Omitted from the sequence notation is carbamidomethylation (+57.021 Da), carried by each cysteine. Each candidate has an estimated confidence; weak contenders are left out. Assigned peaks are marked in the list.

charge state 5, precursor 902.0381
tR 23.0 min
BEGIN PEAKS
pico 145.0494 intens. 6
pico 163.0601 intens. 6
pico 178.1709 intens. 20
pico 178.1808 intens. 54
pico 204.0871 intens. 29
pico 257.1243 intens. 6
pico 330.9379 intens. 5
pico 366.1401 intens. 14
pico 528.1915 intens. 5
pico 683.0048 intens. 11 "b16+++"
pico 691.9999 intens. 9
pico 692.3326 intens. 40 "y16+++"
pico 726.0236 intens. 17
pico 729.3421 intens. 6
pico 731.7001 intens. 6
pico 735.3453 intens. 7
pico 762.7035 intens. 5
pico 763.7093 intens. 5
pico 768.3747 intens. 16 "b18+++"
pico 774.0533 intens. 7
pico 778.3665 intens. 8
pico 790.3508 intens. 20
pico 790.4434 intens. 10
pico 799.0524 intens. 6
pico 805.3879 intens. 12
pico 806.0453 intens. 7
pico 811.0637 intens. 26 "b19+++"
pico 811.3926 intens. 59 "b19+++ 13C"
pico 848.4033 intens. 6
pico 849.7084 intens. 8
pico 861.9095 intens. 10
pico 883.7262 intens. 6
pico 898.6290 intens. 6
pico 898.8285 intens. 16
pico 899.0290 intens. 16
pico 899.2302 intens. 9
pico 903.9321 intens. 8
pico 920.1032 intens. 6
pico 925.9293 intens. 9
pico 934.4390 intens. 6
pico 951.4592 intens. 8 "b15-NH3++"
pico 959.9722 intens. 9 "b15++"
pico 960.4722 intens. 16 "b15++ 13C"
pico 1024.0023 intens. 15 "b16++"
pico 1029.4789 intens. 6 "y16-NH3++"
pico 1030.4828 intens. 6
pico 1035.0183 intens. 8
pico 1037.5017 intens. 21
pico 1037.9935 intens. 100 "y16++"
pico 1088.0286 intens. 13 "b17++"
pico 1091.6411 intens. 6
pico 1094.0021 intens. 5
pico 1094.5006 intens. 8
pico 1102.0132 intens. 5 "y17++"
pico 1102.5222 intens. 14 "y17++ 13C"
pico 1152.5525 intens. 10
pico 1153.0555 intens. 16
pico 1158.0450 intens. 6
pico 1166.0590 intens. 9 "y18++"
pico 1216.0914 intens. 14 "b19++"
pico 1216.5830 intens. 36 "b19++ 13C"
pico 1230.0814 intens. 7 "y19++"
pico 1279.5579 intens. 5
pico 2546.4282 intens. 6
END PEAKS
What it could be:
#1 HHLLQQQQQQQHQQQQQQQPQ(deam)QQQQQHQQQQQQQR isolated at M+1, probability 45%
Measured neutral mass: 4505.154 Da (M+1 peak)

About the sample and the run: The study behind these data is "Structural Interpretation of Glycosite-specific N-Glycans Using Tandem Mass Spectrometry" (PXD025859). Recorded for this sample: organism: Mus musculus; material: brain; treatment: hexosaminidase. Cleavage enzyme: trypsin. Fragmentation was carried out by HCD, with Orbitrap Fusion Lumos as the instrument.